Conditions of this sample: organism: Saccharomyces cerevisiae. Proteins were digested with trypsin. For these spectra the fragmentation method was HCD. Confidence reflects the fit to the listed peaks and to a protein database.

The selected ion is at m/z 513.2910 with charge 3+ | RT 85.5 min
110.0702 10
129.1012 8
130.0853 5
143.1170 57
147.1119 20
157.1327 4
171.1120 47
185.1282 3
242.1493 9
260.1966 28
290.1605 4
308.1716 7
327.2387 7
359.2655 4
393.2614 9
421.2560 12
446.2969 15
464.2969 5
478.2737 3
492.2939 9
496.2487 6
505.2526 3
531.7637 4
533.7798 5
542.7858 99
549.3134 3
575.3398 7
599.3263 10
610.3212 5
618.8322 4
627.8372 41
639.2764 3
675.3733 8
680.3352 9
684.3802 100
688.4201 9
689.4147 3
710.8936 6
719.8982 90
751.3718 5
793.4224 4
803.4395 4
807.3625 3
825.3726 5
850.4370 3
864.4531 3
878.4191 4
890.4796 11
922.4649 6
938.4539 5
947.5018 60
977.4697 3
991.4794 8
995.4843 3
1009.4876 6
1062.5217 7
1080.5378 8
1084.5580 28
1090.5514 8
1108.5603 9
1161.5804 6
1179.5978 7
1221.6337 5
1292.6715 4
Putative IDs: {"VALGIHGSDIESVLK": "99%"}
Elemental formula: C68H116N18O22 | Mass error: +0.0 ppm | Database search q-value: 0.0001
Marked peaks:
y13^2	684.38
y10^2	542.79
y14^2	719.90
y9	947.50
a2	143.12
b2	171.11
y12^2	627.84
y2	260.20
y10	1084.56
y1	147.11
y4	446.30
int LGIH	421.26
y8	890.48
y11^2	599.33
immonium H	110.07
y6	688.42
int ALG	242.15
y13-H2O^2	675.37
y1-H2O	129.10
y5	575.34
b12	1179.60
int GIH	308.17
b12-H2O	1161.58
y14-H2O^2	710.89
y1-NH3	130.09
y10-H2O^2	533.78
y7	803.44
y12-H2O^2	618.83
y3	359.27
int AL-CO	157.13
int AL	185.13
b9	850.44